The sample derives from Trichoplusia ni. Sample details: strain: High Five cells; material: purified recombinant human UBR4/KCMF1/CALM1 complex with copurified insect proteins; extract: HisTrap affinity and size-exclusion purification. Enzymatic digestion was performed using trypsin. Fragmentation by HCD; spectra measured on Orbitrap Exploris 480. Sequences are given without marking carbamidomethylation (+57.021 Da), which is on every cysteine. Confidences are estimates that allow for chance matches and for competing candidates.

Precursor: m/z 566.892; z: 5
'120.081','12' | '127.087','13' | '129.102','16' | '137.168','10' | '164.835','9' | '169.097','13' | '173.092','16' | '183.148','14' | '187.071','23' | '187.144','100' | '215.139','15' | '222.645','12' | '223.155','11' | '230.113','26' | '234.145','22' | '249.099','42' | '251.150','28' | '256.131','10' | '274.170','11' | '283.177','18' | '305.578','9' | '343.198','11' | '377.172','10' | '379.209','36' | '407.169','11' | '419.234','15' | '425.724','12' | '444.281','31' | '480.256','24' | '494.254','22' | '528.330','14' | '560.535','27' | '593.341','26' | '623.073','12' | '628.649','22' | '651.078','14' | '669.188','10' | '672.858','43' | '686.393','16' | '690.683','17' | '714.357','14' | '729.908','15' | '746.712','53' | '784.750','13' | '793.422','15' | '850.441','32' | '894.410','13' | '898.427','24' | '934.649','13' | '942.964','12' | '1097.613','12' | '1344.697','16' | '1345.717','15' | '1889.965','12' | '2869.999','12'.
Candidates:
1. TLQHLPASVCEHLPFLHGPDHPLSK, 90%
Modified residues: only the fixed ones
Chemical formula: C128H196N36O35S
Bond coverage: 13 of 24
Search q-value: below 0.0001
Protein: Mediator of RNA polymerase II transcription subunit 14 (LOC113492725, A0A7E5VD27)
Location: 468-492
Taxon: Trichoplusia ni
Measured neutral mass: 2829.424 Da
Order taken from the database: T1-L2, S8-V9, C10-L13, P14-L16, P19-H21, P22-L23, S24-K25
Peak assignments: a2 (187.144), y20³⁺ (746.712), y12²⁺ (672.858), int. LQH (379.209), y8 (850.441), y4 (444.281), int. HL (251.150), b5 (593.341), b4 (480.256), y16³⁺ (628.649), y2 (234.145), y9²⁺ (494.254), y18³⁺ (690.683), y12 (1344.697), y1-H2O (129.102), b2 (215.139), y7 (793.422), y19³⁺ (714.357), int. PA (169.097), imm(F) (120.081), y4²⁺ (222.645), y8²⁺ (425.724), b3 (343.198), int. HL-CO (223.155), int. HGPD (407.169), int. PAS (256.131)